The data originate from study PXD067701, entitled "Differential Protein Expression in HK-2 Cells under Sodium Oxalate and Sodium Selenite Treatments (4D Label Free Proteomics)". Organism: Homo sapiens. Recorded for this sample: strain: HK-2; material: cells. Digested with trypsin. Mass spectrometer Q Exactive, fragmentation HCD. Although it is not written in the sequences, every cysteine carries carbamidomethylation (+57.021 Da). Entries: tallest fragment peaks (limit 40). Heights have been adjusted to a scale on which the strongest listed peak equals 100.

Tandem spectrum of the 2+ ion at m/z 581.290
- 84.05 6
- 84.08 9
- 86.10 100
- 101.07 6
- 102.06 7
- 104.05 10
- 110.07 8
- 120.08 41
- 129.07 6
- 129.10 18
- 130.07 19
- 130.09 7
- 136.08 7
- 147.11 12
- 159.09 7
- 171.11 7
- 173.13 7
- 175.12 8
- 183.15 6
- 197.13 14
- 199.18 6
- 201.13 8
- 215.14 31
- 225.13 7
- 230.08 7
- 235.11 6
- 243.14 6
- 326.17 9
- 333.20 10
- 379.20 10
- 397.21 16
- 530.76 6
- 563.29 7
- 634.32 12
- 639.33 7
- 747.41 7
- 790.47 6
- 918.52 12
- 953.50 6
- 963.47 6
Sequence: TPTDLWDWK 0.70
Precursor neutral mass: 1160.565 Da
Peak labels: 84.08 is immonium K-NH3, 86.10 is immonium L/I, 129.10 is y1-H2O, 130.09 is y1-NH3, 147.11 is y1, 159.09 is immonium W, 171.11 is a2, 333.20 is y2, 530.76 is y8++, 963.47 is y7